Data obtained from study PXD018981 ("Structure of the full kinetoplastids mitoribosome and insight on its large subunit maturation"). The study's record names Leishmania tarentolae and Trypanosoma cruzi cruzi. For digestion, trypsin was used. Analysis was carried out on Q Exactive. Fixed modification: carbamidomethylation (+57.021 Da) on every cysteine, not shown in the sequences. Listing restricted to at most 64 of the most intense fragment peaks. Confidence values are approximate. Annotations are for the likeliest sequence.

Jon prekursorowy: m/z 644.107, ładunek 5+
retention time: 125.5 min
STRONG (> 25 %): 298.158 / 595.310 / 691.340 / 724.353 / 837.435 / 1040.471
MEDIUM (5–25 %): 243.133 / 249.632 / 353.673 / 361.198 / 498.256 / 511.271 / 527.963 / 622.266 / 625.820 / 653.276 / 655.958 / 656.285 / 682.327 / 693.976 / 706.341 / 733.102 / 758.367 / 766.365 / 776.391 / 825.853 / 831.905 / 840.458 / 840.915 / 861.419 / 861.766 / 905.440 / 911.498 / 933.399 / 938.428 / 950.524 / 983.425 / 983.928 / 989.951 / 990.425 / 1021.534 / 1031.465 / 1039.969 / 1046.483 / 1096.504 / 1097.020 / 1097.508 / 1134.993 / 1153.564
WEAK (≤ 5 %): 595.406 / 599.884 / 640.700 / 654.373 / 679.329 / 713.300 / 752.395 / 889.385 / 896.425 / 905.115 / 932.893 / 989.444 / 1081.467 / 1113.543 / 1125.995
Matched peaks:
mz,ion
361.198,y2
498.256,y3
249.632,y3^2
595.310,y4
298.158,y4^2
724.353,y5
837.435,y6
950.524,y7
706.341,y5-18
353.673,y5-18^2
640.700,p-17^5
Candidate: GMTSQMVEKNEHYRSEMDLLLEPHWR
Conf.: tentative, 60%
Neutral mass: 3215.499 Da